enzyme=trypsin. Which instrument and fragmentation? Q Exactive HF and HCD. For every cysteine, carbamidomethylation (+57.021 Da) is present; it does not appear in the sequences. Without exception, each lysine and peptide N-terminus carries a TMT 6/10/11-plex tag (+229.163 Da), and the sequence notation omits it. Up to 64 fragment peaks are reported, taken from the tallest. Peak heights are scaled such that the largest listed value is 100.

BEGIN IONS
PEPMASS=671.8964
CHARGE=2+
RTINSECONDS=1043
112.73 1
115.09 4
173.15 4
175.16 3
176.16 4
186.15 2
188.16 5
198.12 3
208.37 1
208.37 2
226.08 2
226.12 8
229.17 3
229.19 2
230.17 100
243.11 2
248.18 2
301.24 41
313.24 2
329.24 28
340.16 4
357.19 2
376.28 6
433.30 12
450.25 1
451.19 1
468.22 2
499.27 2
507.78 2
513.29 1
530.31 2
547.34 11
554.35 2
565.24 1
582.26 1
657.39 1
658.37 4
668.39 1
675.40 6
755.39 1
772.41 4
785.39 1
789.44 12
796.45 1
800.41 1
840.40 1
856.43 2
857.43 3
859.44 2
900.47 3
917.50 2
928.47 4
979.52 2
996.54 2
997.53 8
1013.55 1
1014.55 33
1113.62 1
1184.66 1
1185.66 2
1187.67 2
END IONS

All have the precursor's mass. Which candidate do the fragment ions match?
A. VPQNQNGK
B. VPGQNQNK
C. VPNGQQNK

It is A, VPQNQNGK. The b and y ion matches total 12 for A, 5 for B and 5 for C.

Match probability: 0.99
Interpreted peaks: y1 376.28, y2 433.30, y3 547.34, y4 675.40, y5 789.44, y6 917.50, y7 1014.55, y7++ 507.78, b1 329.24, b3 554.35, b4 668.39, b5 796.45, y3-NH3 530.31, y4-H2O 657.39, y4-NH3 658.37, y5-NH3 772.41, y6-NH3 900.47, y7-NH3 997.53, y7-NH3++ 499.27, a1 301.24, internal PQ-CO 198.12, internal PQ 226.12, internal QN 243.11, internal PQN 340.16, internal PQNQ 468.22, internal PQNQN 582.26, whole tag 230.17